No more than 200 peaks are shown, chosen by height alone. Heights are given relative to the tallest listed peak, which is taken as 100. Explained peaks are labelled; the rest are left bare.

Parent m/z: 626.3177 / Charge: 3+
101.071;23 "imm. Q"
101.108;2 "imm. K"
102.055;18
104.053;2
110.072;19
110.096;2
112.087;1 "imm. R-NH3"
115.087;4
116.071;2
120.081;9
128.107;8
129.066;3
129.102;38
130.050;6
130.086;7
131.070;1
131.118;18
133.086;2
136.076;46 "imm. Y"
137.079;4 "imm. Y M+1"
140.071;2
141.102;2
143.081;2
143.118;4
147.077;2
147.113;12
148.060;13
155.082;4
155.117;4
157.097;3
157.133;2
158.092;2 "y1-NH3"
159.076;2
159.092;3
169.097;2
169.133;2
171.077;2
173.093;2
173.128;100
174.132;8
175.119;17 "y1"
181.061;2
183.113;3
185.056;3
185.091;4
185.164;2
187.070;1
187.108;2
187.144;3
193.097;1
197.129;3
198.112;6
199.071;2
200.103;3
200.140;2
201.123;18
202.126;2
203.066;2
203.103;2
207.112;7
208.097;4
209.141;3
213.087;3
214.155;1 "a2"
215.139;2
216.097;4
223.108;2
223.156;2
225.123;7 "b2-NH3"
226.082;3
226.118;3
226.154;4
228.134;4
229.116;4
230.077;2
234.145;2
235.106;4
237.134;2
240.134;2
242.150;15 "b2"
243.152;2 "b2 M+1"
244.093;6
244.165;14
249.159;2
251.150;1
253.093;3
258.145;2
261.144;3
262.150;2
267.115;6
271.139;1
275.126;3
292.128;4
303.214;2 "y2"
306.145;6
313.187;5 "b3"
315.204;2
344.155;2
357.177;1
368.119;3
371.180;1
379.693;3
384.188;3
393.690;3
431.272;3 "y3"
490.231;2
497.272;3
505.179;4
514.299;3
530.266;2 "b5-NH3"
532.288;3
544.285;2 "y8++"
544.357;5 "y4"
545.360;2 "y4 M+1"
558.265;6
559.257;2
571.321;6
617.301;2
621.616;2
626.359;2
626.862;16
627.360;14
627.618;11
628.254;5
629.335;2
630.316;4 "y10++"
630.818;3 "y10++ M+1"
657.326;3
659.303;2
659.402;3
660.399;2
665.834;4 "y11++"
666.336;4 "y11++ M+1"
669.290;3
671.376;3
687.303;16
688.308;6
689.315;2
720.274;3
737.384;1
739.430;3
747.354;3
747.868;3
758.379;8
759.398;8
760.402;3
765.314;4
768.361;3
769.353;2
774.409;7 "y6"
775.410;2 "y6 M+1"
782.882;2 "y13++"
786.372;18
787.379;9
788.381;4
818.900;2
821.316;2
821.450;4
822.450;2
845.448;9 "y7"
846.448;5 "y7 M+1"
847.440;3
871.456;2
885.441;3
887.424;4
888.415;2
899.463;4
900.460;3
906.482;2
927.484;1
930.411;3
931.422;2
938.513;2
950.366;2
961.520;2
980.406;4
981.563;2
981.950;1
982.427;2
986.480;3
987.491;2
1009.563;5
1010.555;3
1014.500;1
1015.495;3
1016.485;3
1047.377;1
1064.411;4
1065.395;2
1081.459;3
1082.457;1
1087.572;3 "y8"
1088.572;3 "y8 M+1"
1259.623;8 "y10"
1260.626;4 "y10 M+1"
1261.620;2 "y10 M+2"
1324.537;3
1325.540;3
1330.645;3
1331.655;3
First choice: LQAAYAGDK[Glutaryl]ADDIQKR
Est. probability: 0.75
Alternative assignments: anything else - 0.25
Neutral mass: 1875.931 Da

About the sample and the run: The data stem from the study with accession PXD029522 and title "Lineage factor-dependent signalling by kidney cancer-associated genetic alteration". Sampled organism(s): Homo sapiens. The sample: material: cells; health: clear cell renal cell carcinoma; treatment: anti-HIF2A pull-down. Proteolytic enzyme: trypsin. Run on Q Exactive, fragmented with HCD.